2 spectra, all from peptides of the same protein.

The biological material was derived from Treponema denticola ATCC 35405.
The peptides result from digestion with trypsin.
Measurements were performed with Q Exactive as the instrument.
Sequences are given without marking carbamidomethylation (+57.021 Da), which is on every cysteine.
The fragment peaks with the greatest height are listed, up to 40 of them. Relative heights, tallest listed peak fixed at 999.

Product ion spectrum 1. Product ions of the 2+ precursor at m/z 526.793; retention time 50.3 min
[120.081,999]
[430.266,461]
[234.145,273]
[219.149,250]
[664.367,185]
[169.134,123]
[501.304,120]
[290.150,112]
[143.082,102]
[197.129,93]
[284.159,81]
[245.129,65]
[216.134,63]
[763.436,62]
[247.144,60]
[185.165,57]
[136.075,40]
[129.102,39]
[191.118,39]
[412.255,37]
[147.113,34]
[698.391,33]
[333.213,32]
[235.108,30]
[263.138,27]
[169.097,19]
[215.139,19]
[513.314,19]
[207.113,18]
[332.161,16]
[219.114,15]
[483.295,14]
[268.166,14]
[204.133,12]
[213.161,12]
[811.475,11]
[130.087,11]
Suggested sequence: AAFVYAPVSK, probability 99%
Peak identities: 147.113 (y1); 234.145 (y2); 333.213 (y3); 430.266 (y4); 501.304 (y5); 664.367 (y6); 763.436 (y7); 143.082 (b2); 290.150 (b3); 129.102 (y1-H2O); 130.087 (y1-NH3); 216.134 (y2-H2O); 412.255 (y4-H2O); 483.295 (y5-H2O); 169.097 (int(AP)); 169.134 (int(PV-CO)); 191.118 (int(AF-CO)); 197.129 (int(PV)); 207.113 (int(YA-CO)); 219.114 (int(AF)); 219.149 (int(FV-CO)); 235.108 (int(YA)); 247.144 (int(FV)); 263.138 (int(VY)); 268.166 (int(APV)); 284.159 (int(PVS)); 332.161 (int(YAP)); 120.081 (imm. F); 136.075 (imm. Y)

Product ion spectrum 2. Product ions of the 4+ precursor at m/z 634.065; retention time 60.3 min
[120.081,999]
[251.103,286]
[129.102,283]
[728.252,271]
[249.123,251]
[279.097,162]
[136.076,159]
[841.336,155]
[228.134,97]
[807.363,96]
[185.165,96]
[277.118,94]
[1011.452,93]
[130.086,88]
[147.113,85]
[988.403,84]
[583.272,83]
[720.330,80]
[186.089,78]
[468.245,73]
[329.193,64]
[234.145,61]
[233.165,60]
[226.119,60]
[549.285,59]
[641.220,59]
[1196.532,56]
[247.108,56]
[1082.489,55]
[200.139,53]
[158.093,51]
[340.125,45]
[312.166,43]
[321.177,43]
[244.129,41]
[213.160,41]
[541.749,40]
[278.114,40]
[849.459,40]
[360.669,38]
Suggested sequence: FEDKSKYNLVINAGFSHDFSSK, probability 99%
Peak identities: 147.113 (y1); 234.145 (y2); 321.177 (y3); 468.245 (y4); 583.272 (y5); 720.330 (y6); 360.669 (y6++); 807.363 (y7); 1011.452 (y9); 1082.489 (y10); 541.749 (y10++); 1196.532 (y11); 277.118 (b2); 129.102 (y1-H2O); 130.086 (y1-NH3); 249.123 (a2); 158.093 (int(NA-CO)); 185.165 (int(LV-CO)); 186.089 (int(NA)); 200.139 (int(NL-CO)); 213.160 (int(LV)); 228.134 (int(NL)); 244.129 (int(DK)); 278.114 (int(YN)); 340.125 (int(SHD)); 120.081 (imm. F); 136.076 (imm. Y)

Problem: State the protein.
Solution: Outer membrane protein beta-barrel domain-containing protein (TDE_2508, Q73JV3).

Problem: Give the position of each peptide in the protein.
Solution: FEDKSKYNLVINAGFSHDFSSK (203-224), AAFVYAPVSK (336-345).

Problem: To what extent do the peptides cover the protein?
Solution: 32 out of 455 residues (7%).